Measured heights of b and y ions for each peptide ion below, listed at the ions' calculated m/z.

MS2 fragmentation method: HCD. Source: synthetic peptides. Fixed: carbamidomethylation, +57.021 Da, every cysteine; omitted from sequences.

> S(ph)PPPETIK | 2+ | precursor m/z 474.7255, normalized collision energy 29
m/z: 147.113 height: 11 ion: y1
m/z: 260.197 height: 2 ion: y2
m/z: 265.058 height: 2 ion: b2
m/z: 342.700 height: 14 ion: y6 2+
m/z: 361.245 height: 4 ion: y3
m/z: 391.226 height: 16 ion: y7 2+
m/z: 490.287 height: 2 ion: y4
m/z: 587.340 height: 77 ion: y5
m/z: 684.393 height: 100 ion: y6

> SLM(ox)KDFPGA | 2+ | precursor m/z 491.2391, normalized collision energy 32
m/z: 147.076 height: 2 ion: y2
m/z: 201.123 height: 37 ion: b2
m/z: 244.129 height: 100 ion: y3
m/z: 348.159 height: 9 ion: b3
m/z: 369.678 height: 3 ion: b6 2+
m/z: 391.198 height: 21 ion: y4
m/z: 418.205 height: 2 ion: b7 2+
m/z: 447.723 height: 11 ion: y8 2+
m/z: 476.254 height: 4 ion: b4
m/z: 591.281 height: 25 ion: b5
m/z: 634.320 height: 35 ion: y6
m/z: 738.349 height: 64 ion: b6
m/z: 781.355 height: 77 ion: y7
m/z: 892.423 height: 5 ion: b8

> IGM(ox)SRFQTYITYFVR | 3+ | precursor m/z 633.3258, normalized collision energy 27
m/z: 171.113 height: 7 ion: b2
m/z: 175.119 height: 6 ion: y1
m/z: 274.187 height: 4 ion: y2
m/z: 292.663 height: 2 ion: y4 2+
m/z: 318.148 height: 1 ion: b3
m/z: 343.187 height: 4 ion: y5 2+
m/z: 399.729 height: 2 ion: y6 2+
m/z: 418.708 height: 8 ion: b7 2+
m/z: 421.256 height: 14 ion: y3
m/z: 469.232 height: 14 ion: b8 2+
m/z: 550.763 height: 21 ion: b9 2+
m/z: 561.281 height: 2 ion: b5
m/z: 584.319 height: 32 ion: y4
m/z: 607.305 height: 5 ion: b10 2+
m/z: 657.829 height: 5 ion: b11 2+
m/z: 685.367 height: 100 ion: y5
m/z: 708.350 height: 2 ion: b6
m/z: 747.399 height: 2 ion: y11 2+
m/z: 790.915 height: 13 ion: y12 2+
m/z: 798.451 height: 52 ion: y6
m/z: 836.408 height: 9 ion: b7
m/z: 864.432 height: 22 ion: y13 2+
m/z: 892.943 height: 80 ion: y14 2+
m/z: 937.456 height: 18 ion: b8
m/z: 961.514 height: 16 ion: y7
m/z: 1062.562 height: 9 ion: y8
m/z: 1100.519 height: 20 ion: b9
m/z: 1213.603 height: 4 ion: b10

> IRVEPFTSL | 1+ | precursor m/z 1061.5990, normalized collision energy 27
m/z: 270.192 height: 10 ion: b2
m/z: 498.303 height: 91 ion: b4
m/z: 564.303 height: 53 ion: y5
m/z: 843.472 height: 8 ion: b7
m/z: 930.504 height: 14 ion: b8
m/z: 948.515 height: 100 ion: y8

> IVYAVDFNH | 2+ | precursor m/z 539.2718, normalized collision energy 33
m/z: 156.077 height: 42 ion: y1
m/z: 213.160 height: 67 ion: b2
m/z: 270.120 height: 53 ion: y2
m/z: 376.223 height: 15 ion: b3
m/z: 417.188 height: 27 ion: y3
m/z: 447.260 height: 5 ion: b4
m/z: 532.215 height: 41 ion: y4
m/z: 631.283 height: 53 ion: y5
m/z: 702.321 height: 49 ion: y6
m/z: 865.384 height: 100 ion: y7
m/z: 964.452 height: 13 ion: y8

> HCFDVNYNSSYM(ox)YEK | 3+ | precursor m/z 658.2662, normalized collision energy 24
m/z: 147.113 height: 10 ion: y1
m/z: 276.155 height: 4 ion: y2
m/z: 280.600 height: 3 ion: b4 2+
m/z: 298.097 height: 10 ion: b2
m/z: 330.134 height: 5 ion: b5 2+
m/z: 375.162 height: 4 ion: y5 2+
m/z: 387.155 height: 5 ion: b6 2+
m/z: 418.678 height: 2 ion: y6 2+
m/z: 439.219 height: 11 ion: y3
m/z: 445.165 height: 4 ion: b3
m/z: 462.194 height: 4 ion: y7 2+
m/z: 468.687 height: 8 ion: b7 2+
m/z: 519.216 height: 2 ion: y8 2+
m/z: 525.709 height: 3 ion: b8 2+
m/z: 560.192 height: 34 ion: b4
m/z: 569.225 height: 12 ion: b9 2+
m/z: 586.254 height: 13 ion: y4
m/z: 600.747 height: 5 ion: y9 2+
m/z: 659.261 height: 43 ion: b5
m/z: 707.303 height: 18 ion: y11 2+
m/z: 749.317 height: 28 ion: y5
m/z: 773.304 height: 100 ion: b6
m/z: 836.349 height: 35 ion: y6
m/z: 838.351 height: 2 ion: y13 2+
m/z: 918.366 height: 2 ion: y14 2+
m/z: 923.382 height: 50 ion: y7
m/z: 936.367 height: 24 ion: b7
m/z: 1037.424 height: 33 ion: y8
m/z: 1050.410 height: 5 ion: b8
m/z: 1200.488 height: 6 ion: y9

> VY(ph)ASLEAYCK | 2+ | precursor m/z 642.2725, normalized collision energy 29
m/z: 147.113 height: 10 ion: y1
m/z: 307.143 height: 30 ion: y2
m/z: 343.105 height: 85 ion: b2
m/z: 414.142 height: 34 ion: b3
m/z: 470.207 height: 19 ion: y3
m/z: 501.174 height: 14 ion: b4
m/z: 541.244 height: 29 ion: y4
m/z: 614.259 height: 4 ion: b5
m/z: 670.286 height: 27 ion: y5
m/z: 743.301 height: 6 ion: b6
m/z: 783.371 height: 20 ion: y6
m/z: 814.338 height: 7 ion: b7
m/z: 870.403 height: 45 ion: y7
m/z: 941.440 height: 100 ion: y8
m/z: 977.402 height: 3 ion: b8
m/z: 1184.469 height: 52 ion: y9